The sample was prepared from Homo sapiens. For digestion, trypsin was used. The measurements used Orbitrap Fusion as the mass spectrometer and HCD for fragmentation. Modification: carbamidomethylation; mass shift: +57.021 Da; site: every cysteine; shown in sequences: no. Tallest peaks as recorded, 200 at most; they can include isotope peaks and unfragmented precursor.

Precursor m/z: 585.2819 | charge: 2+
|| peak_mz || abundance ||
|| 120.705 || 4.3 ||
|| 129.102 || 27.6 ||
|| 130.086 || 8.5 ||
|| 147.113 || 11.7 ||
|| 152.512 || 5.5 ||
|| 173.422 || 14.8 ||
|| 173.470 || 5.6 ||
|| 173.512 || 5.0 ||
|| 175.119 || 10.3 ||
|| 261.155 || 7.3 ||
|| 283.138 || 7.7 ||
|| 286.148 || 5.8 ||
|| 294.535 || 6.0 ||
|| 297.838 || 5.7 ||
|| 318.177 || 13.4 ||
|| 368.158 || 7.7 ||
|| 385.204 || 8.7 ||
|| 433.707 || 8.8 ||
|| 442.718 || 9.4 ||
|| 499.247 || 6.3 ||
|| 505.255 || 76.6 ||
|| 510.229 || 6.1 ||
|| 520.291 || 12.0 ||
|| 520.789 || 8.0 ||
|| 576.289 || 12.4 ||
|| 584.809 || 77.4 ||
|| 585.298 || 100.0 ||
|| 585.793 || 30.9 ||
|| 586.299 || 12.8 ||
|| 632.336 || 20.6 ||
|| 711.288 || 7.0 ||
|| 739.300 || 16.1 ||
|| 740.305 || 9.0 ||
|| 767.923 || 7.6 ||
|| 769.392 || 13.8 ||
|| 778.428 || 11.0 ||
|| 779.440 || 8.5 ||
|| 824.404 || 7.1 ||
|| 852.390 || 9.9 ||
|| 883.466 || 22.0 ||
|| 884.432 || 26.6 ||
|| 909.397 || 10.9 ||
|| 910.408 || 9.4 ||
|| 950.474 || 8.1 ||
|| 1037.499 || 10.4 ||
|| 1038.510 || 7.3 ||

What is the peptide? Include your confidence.
1. DGIDHSNIGNK (prob. 99%)

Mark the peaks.
129.102 -> y1-H2O; 130.086 -> y1-NH3; 147.113 -> y1; 261.155 -> y2; 318.177 -> y3; 385.204 -> y7++; 433.707 -> y8-H2O++; 442.718 -> y8++; 499.247 -> y9++; 632.336 -> y6; 739.300 -> b7; 740.305 -> b7 isotope; 769.392 -> y7; 852.390 -> b8; 884.432 -> y8; 909.397 -> b9; 910.408 -> b9 isotope; 1037.499 -> y10-NH3; 1038.510 -> y10-NH3 isotope

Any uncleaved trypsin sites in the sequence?
Missed sites: 0.